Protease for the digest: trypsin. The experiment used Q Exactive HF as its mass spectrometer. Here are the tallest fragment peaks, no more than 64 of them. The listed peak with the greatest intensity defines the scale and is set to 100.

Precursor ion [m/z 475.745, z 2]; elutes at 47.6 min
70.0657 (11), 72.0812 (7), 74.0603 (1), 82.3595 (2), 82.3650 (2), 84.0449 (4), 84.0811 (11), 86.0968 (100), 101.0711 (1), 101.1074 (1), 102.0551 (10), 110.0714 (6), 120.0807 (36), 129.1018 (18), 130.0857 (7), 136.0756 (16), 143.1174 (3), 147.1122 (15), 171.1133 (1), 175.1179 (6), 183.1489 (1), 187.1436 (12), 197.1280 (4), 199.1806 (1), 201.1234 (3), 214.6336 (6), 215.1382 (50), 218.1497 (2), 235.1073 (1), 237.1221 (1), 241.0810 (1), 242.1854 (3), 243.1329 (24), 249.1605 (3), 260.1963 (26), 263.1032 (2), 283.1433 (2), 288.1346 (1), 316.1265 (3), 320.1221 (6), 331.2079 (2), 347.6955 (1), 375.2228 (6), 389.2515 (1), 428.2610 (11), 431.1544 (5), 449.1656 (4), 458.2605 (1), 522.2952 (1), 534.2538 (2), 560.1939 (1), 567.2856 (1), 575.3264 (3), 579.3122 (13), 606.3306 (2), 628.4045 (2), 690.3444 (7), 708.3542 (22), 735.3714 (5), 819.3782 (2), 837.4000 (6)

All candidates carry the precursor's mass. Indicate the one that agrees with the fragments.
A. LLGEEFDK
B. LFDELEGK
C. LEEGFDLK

C = LEEGFDLK. Count the b and y ions that match: 2 for A, 2 for B and 8 for C.

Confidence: 99%
Assignments: 86.0968 is imm L/I, 215.1382 is a_2, 120.0807 is imm F, 260.1963 is y_2, 243.1329 is b_2, 708.3542 is y_6, 129.1018 is y_1-H2O, 147.1122 is y_1, 579.3122 is y_5, 84.0811 is imm K-NH3, 102.0551 is imm E, 130.0857 is y_1-NH3, 690.3444 is y_6-H2O, 837.4000 is y_7, 320.1221 is internal GFD, 375.2228 is y_3, 449.1656 is internal EGFD, 84.0449 is imm E-H2O, 242.1854 is y_2-H2O, 819.3782 is y_7-H2O, 263.1032 is internal FD, 522.2952 is y_4, 101.1074 is imm K, 235.1073 is internal FD-CO